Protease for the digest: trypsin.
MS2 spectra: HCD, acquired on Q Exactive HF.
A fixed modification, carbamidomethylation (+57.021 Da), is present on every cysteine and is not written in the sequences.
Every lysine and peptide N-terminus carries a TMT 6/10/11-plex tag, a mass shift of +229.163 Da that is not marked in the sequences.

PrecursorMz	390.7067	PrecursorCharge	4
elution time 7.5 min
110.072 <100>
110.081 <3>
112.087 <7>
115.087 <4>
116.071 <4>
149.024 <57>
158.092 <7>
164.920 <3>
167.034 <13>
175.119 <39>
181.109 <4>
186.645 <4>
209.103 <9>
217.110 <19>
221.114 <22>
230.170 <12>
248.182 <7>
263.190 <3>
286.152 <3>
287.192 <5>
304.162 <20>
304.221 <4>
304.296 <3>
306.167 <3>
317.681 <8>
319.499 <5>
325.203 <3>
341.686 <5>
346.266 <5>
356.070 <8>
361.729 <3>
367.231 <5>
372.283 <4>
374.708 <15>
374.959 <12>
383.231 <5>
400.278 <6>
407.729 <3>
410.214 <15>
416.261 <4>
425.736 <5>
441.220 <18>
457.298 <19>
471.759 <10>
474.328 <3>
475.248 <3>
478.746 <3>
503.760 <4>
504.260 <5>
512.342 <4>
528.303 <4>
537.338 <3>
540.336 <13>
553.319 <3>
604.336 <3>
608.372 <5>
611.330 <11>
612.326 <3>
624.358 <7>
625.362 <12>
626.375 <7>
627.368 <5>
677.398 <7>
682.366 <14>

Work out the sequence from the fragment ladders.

The precursor appears at m/z 390.7067 with charge 4+; its neutral mass is 1558.798 Da.

Here is the y series, read from the C-terminus and starting from water plus a proton (19.018):
y1 175.119: +156.101 = R
y2 304.162: +129.043 = E
y3 441.220: +137.058 = H
y5 611.330: +170.110 = possibly A + V, or G + L/I (order not shown)
y6 682.366: +71.036 = A
Between the last y ion and the whole peptide (MH+): 877.44 = a gap, left open

We read the b series from the N-terminus, starting from a proton (1.007):
b1 287.192: +286.185 = G with the terminal +229.16
b2 400.278: +113.086 = L/I
b3 457.298: +57.020 = G
b4 604.336: +147.038 = M(+15.99)

From b 604.336, y 682.366 and the neutral mass: 274.11 = tentatively H + H

Result: GLGM[+15.9949][274.11]A[170.110]HER, incomplete where a mass is shown. Read L as L or I.

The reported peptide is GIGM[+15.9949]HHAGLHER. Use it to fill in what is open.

Gap 274.11 -> HH (274.118)
Gap 170.110 -> GL (170.106)
Whole peptide: calculated 1558.799 Da, measured 1558.798.

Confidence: 0.99
Annotated peaks:
ion	m/z
immonium H	110.07
immonium R-NH3	112.09
y1-NH3	158.09
y1	175.12
internal HA-CO	181.11
internal HA	209.10
y3^2	221.11
intact tag	230.17
y2-H2O	286.15
b1	287.19
y2	304.16
y5^2	306.17
y8^3	319.50
y6^2	341.69
a2	372.28
precursor-CH4SO^4	374.71
precursor-CH4SO^4 13C	374.96
b2	400.28
y7^2	410.21
y3	441.22
b3	457.30
b7^2	475.25
y8^2	478.75
b8^2	503.76
b4-CH4SO	540.34
b4	604.34
y5	611.33
b5-CH4SO	677.40
y6	682.37